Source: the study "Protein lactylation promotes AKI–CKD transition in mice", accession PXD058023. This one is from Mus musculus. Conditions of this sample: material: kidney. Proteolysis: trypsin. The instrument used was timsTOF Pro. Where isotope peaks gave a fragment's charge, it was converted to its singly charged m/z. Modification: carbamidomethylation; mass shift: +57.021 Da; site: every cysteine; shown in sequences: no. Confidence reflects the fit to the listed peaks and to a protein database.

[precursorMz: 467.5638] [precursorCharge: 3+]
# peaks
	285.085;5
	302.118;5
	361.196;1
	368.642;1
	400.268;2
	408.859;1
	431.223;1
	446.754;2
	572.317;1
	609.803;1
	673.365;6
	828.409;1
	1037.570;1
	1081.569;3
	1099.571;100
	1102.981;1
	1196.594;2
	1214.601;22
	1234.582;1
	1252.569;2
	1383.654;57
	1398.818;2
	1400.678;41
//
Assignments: 400.268 y3+ +KPR | 572.317 y5+ +GD | 673.365 y6+ +T | 1099.571 y9+ +PDK(hib) | 1214.601 y10+ +D | 302.118 b2+ +WD | 1081.569 y9-H2O+ | 1196.594 y10-H2O+ | 1400.678 precursor+
Possible sequences:
* WDPDK(hib)TGDKPR (probable, 85%)
Modified residues: hydroxyisobutyrylation on K5
Chemical formula: C61H93N17O21
Calculated monoisotopic mass: 1399.6732 Da
Error: -2.6 ppm
Explained intensity: 70%
Observed mass: 1399.670 Da
Residues whose order the peaks leave open: P3-K5, G7-D8, K9-R11